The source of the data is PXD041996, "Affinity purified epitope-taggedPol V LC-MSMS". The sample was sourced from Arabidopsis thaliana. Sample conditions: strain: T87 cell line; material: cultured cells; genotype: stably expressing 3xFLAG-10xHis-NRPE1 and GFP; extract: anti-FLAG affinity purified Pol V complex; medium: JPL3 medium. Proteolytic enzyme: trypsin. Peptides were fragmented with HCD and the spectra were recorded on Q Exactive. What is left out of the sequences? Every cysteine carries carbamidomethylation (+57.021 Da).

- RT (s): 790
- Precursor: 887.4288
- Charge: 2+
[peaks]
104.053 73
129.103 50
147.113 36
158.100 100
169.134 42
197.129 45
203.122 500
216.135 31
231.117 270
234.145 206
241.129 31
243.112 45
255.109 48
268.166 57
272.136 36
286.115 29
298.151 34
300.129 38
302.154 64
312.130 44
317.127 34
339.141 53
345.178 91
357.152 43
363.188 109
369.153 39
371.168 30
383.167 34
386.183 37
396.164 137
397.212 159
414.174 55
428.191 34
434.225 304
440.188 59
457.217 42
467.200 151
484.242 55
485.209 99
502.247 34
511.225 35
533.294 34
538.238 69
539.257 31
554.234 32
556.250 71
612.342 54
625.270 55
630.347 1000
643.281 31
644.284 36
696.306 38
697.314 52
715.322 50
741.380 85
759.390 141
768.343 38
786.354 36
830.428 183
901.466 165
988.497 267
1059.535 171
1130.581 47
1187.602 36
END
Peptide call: MVAGGGGGGAASAAEPVAESK
Reliability: very strong, 99%
Runners-up: nothing close
Modifications: none | Share of listed intensity explained: 73% | Bond coverage: 15 of 20 | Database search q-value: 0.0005 | Measured neutral mass: 1772.843 Da | Stretches of unproven order: M1-V2
Annotation:
m/z 147.113: y1
m/z 234.145: y2
m/z 363.188: y3
m/z 434.225: y4
m/z 533.294: y5
m/z 630.347: y6
m/z 759.390: y7
m/z 830.428: y8
m/z 901.466: y9
m/z 988.497: y10
m/z 1059.535: y11
m/z 1130.581: y12
m/z 1187.602: y13
m/z 231.117: b2
m/z 302.154: b3
m/z 644.284: b9
m/z 715.322: b10
m/z 786.354: b11
m/z 129.103: y1-H2O
m/z 216.135: y2-H2O
m/z 345.178: y3-H2O
m/z 612.342: y6-H2O
m/z 741.380: y7-H2O
m/z 697.314: b10-H2O
m/z 768.343: b11-H2O
m/z 203.122: a2
m/z 169.134: PV-CO internal
m/z 197.129: PV internal
m/z 268.166: PVA internal
m/z 397.212: AEPV internal
m/z 484.242: PVAES internal
m/z 104.053: imm. M